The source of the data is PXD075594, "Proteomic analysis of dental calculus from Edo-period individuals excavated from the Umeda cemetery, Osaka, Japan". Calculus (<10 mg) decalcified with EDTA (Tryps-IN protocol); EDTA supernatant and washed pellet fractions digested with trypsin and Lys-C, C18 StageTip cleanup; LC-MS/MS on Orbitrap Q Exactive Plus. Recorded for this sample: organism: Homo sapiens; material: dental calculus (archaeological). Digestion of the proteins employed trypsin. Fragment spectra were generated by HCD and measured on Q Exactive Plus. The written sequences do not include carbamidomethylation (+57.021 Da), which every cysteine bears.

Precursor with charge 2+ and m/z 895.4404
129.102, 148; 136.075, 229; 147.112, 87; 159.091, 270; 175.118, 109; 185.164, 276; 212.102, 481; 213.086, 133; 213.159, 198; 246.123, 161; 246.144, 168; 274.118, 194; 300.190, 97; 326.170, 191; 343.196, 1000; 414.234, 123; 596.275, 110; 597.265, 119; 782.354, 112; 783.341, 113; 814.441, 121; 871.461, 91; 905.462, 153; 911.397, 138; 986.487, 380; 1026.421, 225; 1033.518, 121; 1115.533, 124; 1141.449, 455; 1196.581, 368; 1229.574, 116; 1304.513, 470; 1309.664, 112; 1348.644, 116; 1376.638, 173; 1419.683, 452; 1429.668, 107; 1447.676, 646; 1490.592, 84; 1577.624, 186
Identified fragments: y2+ at 246.144; y3+ at 343.196; y4+ at 414.234; b8+ at 814.441; b9+ at 871.461; b10+ at 986.487; b11+ at 1115.533; b13+ at 1229.574; b14+ at 1376.638; b15+ at 1447.676; y3-NH3+ at 326.170; b15-H2O+ at 1429.668; a14+ at 1348.644; a15+ at 1419.683
Plausible peptides:
- ERGLSTGLGDEGGFAPNL (90%)
Theoretical neutral mass: 1788.8642 Da | Error: +1.1 ppm | Explained intensity: 43% | Bonds covered: 8 of 17 | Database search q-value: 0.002 | Observed mass: 1788.866 Da | Termini: one end was not made by the enzyme | Stretches of unproven order: E1-L8, N17-L18